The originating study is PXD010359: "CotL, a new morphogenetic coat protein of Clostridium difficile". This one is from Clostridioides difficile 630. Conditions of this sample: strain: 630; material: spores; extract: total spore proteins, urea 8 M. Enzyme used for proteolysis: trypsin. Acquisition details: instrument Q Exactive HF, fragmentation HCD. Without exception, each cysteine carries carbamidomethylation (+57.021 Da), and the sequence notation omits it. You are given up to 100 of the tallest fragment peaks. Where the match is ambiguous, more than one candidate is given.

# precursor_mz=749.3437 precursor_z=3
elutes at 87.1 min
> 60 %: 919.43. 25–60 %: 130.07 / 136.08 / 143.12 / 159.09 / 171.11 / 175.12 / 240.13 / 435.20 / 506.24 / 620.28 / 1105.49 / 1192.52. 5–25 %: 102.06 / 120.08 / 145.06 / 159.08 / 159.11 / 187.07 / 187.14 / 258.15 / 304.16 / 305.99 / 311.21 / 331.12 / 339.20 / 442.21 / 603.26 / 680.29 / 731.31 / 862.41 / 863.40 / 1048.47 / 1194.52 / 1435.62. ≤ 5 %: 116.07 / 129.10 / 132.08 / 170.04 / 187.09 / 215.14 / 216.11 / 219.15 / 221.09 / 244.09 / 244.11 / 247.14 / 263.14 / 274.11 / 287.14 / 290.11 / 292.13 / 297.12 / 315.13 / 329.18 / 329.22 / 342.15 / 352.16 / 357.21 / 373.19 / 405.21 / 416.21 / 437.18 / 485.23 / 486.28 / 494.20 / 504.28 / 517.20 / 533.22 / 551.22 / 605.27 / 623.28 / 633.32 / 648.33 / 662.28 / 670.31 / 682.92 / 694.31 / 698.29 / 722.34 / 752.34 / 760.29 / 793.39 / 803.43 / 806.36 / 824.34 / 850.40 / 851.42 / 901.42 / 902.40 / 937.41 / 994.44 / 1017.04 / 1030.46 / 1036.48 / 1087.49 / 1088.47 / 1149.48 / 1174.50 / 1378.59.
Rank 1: VASVFGSYGWSGEGIENAMER (high)
Calculated mass: 2245.0110 Da | Mass error: -0.8 ppm | Intensity explained: 78% | Cleavages seen: 16 of 20 | Source protein: Oxidoreductase (CD630_16230, Q186H7) | Protein's organism: Clostridioides difficile
Fragment ions:
| m/z | ion |
|---|---|
| 175.12 | y1 |
| 304.16 | y2 |
| 435.20 | y3 |
| 506.24 | y4 |
| 620.28 | y5 |
| 862.41 | y7 |
| 919.43 | y8 |
| 1048.47 | y9 |
| 1105.49 | y10 |
| 1192.52 | y11 |
| 1378.59 | y12 |
| 1435.62 | y13 |
| 171.11 | b2 |
| 258.15 | b3 |
| 357.21 | b4 |
| 504.28 | b5 |
| 287.14 | y2-NH3 |
| 603.26 | y5-NH3 |
| 731.31 | y6-H2O |
| 901.42 | y8-H2O |
| 902.40 | y8-NH3 |
| 1030.46 | y9-H2O |
| 1087.49 | y10-H2O |
| 1088.47 | y10-NH3 |
| 240.13 | b3-H2O |
| 339.20 | b4-H2O |
| 486.28 | b5-H2O |
| 793.39 | b8-H2O |
| 1036.48 | b10-H2O |
| 143.12 | a2 |
| 329.22 | a4 |
| 145.06 | int(GS) |
| 159.08 | int(AS) |
| 187.07 | int(GE) |
| 219.15 | int(VF-CO) |
| 221.09 | int(YG) |
| 247.14 | int(VF) |
| 274.11 | int(SGE) |
| 292.13 | int(FGS) |
| 297.12 | int(ENA-H2O) |
| 315.13 | int(ENA) |
| 331.12 | int(SGEG) |
| 405.21 | int(ASVF) |
| 102.06 | imm. E |
| 120.08 | imm. F |
| 136.08 | imm. Y |
| 159.09 | imm. W |